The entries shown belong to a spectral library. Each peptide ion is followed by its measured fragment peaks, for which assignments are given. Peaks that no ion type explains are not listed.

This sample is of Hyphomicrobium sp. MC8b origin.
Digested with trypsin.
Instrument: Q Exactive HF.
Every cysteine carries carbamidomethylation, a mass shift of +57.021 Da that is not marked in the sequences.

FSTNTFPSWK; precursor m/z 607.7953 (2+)
84.081 (34) = imm. K-NH3,
120.081 (100) = imm. F,
129.102 (54) = y1-H2O,
130.086 (4) = y1-NH3,
147.112 (17) = y1,
159.091 (23) = imm. W,
185.091 (3) = internal PS,
207.112 (24) = a2,
216.097 (8) = internal TN,
217.097 (11) = b2-H2O,
235.108 (5) = b2,
333.192 (17) = y2,
353.161 (4) = internal PSW-H2O,
371.172 (3) = internal PSW,
420.224 (5) = y3,
517.276 (64) = y4,
664.347 (10) = y5,
765.388 (10) = y6,
980.472 (3) = y8
How sure: very strong, 99%

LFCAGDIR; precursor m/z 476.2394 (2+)
86.097 (100) = imm. L/I,
112.087 (9) = imm. R-NH3,
120.081 (65) = imm. F,
133.042 (9) = imm. C(cam),
158.092 (6) = y1-NH3,
175.119 (29) = y1,
233.165 (24) = a2,
244.093 (2) = internal AGD,
261.159 (3) = b2,
271.176 (3) = y2-NH3,
288.203 (63) = y2,
404.120 (3) = internal CAGD,
460.247 (2) = y4,
531.287 (9) = y5,
691.318 (12) = y6
How sure: strong, 95%